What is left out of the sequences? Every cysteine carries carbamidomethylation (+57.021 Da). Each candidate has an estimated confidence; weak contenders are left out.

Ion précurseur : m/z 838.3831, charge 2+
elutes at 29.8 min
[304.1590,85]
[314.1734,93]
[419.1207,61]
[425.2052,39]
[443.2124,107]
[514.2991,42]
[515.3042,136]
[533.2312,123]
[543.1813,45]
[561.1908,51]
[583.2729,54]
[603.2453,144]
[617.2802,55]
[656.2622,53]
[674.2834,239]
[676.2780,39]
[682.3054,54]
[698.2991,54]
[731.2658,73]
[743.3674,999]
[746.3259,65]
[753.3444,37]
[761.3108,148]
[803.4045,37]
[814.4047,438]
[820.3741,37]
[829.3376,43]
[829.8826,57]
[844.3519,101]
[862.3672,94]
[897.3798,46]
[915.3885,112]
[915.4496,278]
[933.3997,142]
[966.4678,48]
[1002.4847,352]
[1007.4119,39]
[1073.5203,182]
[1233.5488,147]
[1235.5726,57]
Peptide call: LAEECASTAPINDER
P(correct): 99%
Modifications: only the fixed ones; Elemental formula: C67H110N20O28S; Calculated monoisotopic mass: 1674.7519 Da; Error: -0.2 ppm; Backbone bonds with an ion: 10 of 14; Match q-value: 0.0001
Fragment assignments:
y2 304.1590
b3 314.1734
int(EEC) 419.1207
b4-H2O 425.2052
b4 443.2124
y4 533.2312
b5 603.2453
y11 2+ 617.2802
b6-H2O 656.2622
b6 674.2834
y6 743.3674
y13 2+ 746.3259
b7 761.3108
y7 814.4047
precursor-NH3 2+ 829.8826
b8-H2O 844.3519
b8 862.3672
b9-H2O 915.3885
y8 915.4496
b9 933.3997
y9 1002.4847
y10 1073.5203
y11 1233.5488

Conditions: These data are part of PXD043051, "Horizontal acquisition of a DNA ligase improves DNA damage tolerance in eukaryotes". The sample material stems from Adineta vaga. Experimental condition: material: whole animal soluble protein extract. The protease used was trypsin. MS used: timsTOF Pro.